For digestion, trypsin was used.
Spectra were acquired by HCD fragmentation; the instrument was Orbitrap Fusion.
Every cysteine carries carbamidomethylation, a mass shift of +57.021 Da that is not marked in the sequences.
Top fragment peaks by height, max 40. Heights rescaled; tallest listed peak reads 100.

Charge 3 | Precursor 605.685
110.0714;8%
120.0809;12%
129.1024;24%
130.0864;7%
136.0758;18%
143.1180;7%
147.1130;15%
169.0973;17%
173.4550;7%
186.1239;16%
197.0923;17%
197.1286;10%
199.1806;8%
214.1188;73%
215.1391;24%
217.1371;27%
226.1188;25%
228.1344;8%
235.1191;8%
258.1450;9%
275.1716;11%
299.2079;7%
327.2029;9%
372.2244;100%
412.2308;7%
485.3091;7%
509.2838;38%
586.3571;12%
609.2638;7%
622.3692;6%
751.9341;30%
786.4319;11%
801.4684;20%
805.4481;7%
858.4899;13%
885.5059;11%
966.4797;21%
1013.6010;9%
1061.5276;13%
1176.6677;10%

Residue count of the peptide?
Length: 17 residues.

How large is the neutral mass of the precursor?
The calculation (m/z − 1.00728) × 3 returns 1814.033 Da.

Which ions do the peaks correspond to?
y1+ +K = 147.1130, y2+ +Q = 275.1716, y3+ +P = 372.2244, y4+ +I = 485.3091, y5+ +T = 586.3571, y8+ +DAI = 885.5059, y9+ +K = 1013.6010, y10+ +Y = 1176.6677, y14++ = 751.9341, y15++ +V = 801.4684, y16++ +N = 858.4899, b2+ +VN = 214.1188, y1-H2O+ = 129.1024, y1-NH3+ = 130.0864, y2-NH3+ = 258.1450, b2-NH3+ = 197.0923, a2+ = 186.1239, IT-H2O internal = 197.1286, IT internal = 215.1391, PQ internal = 226.1188, GGL internal = 228.1344, VGGL internal = 327.2029, Y immonium = 136.0758

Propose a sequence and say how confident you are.
* VNVGGLVYKDAITIPQK - 99%

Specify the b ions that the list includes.
b2.